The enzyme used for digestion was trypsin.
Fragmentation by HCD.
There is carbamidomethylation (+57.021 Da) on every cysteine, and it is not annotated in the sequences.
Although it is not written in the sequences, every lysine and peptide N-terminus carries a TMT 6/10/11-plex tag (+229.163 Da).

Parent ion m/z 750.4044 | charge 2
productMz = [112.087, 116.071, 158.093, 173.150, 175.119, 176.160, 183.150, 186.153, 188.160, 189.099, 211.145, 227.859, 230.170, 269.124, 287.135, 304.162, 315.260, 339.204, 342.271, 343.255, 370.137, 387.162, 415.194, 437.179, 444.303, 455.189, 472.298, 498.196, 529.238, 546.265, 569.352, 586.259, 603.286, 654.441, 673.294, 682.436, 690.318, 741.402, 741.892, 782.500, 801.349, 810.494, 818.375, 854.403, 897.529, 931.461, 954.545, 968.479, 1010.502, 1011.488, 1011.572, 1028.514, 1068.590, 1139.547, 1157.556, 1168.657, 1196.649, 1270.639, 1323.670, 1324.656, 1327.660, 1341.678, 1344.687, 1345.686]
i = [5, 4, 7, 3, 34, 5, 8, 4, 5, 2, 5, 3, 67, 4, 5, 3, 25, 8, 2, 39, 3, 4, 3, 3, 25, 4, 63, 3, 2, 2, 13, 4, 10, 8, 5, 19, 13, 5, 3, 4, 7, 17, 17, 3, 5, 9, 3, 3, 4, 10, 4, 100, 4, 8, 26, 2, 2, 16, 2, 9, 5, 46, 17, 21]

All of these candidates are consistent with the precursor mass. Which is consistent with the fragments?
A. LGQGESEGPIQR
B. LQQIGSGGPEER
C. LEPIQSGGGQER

It's C: LEPIQSGGGQER. b and y ions matched: 3 for A, 5 for B and 19 for C.

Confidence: 99%
Peak identities:
ion	m/z
immonium R-17	112.087
y1-17	158.093
y1	175.119
int. PI-28	183.150
int. PI	211.145
cleaved tag	230.170
y2-17	287.135
y2	304.162
a1	315.260
int. PIQ	339.204
b1	343.255
y3-17	415.194
a2	444.303
b2	472.298
y5-17	529.238
y5	546.265
b3	569.352
y6-17	586.259
y6	603.286
a4	654.441
y7-17	673.294
b4	682.436
y7	690.318
prec-18^2	741.402
prec-17^2	741.892
a5	782.500
y8-17	801.349
b5	810.494
y8	818.375
b6	897.529
y9	931.461
b7	954.545
y10-18	1010.502
y10-17	1011.488
b8	1011.572
y10	1028.514
b9	1068.590
y11-18	1139.547
y11	1157.556
a10	1168.657
b10	1196.649